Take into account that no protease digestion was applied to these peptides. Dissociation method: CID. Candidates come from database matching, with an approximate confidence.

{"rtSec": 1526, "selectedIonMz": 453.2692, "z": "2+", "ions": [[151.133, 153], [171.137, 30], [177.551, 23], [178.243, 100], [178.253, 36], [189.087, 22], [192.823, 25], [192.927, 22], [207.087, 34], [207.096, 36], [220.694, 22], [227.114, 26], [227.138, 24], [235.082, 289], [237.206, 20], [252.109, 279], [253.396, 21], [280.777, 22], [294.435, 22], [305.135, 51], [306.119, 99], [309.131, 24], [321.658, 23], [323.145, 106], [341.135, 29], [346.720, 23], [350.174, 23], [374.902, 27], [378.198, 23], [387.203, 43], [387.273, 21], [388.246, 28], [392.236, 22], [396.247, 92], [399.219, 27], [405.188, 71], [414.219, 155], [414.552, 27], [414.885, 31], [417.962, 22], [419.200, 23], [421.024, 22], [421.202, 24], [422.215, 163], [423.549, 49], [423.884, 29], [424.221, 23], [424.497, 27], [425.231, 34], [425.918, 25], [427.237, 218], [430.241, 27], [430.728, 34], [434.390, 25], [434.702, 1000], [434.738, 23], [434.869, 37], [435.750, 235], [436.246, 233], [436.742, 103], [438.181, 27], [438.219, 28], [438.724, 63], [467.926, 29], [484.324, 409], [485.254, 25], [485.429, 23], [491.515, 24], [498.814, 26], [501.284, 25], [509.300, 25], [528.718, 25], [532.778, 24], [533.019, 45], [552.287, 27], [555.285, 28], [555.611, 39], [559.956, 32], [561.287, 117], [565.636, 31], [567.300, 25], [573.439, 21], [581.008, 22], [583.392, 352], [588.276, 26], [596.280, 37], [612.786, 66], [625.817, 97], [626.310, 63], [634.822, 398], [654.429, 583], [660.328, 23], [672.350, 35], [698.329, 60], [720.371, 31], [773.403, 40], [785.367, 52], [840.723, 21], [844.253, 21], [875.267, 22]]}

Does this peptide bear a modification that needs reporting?
No, none to report.

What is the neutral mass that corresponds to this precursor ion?
904.524 Da, found by subtracting 1.00728 from the m/z and multiplying the difference by 2.

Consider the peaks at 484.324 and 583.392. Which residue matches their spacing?
Observed 99.068, residue mass 99.068, matched to valine (V).

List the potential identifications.
NHAVPRVL
Reliability: confident
Alternatives: none

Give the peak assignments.
* 235.082 = b2-17
* 252.109 = b2
* 305.135 = b3-18
* 306.119 = b3-17
* 323.145 = b3
* 387.273 = y3
* 396.247 = y7^2
* 405.188 = b4-17
* 422.215 = b4
* 484.324 = y4
* 583.392 = y5
* 654.429 = y6